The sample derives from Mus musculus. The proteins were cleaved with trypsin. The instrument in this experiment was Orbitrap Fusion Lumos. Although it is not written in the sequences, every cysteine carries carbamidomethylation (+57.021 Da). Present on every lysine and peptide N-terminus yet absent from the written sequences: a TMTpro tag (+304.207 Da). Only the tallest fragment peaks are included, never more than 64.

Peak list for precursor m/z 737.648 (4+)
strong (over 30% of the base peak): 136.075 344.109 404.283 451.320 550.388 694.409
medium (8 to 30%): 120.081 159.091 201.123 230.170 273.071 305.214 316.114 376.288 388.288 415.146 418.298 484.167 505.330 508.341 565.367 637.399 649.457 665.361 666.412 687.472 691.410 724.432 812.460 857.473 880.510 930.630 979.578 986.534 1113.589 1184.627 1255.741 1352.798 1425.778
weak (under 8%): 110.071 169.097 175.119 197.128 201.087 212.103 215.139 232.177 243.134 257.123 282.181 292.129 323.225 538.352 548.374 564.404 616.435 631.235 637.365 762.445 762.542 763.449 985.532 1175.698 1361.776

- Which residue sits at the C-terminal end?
  K, lysine.

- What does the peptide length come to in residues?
  It has 19 residues.

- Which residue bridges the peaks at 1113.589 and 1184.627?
  The observed gap, 71.038, agrees with the residue mass of alanine (A), 71.037.

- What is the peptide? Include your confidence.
  * LFEYQQAQLEAEIENLSWK (prob. 99%)

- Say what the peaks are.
  451.320 (y1) | 694.409 (b3) | 136.075 (imm. Y) | 305.214 (whole tag) | 120.081 (imm. F) | 418.298 (b1) | 857.473 (b4) | 724.432 (y3) | 159.091 (imm. W) | 637.399 (y2) | 565.367 (b2) | 666.412 (a3) | 1425.778 (b9) | 1113.589 (b6) | 1184.627 (b7) | 201.123 (internal LS) | 985.532 (b5) | 243.134 (internal LE) | 215.139 (internal LE-CO) | 292.129 (internal YQ) | 201.087 (internal EA) | 257.123 (internal QQ)

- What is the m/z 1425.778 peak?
  m/z 1425.778 corresponds to b9, i.e. the first 9 residues (LFEYQQAQL), charge 1+.

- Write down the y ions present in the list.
  y1, y2 and y3.

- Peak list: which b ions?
  b1, b2, b3, b4, b5, b6, b7 and b9.

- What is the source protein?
  E3 ubiquitin-protein ligase ARIH2 (Arih2, Q9Z1K6), residues 441 to 459.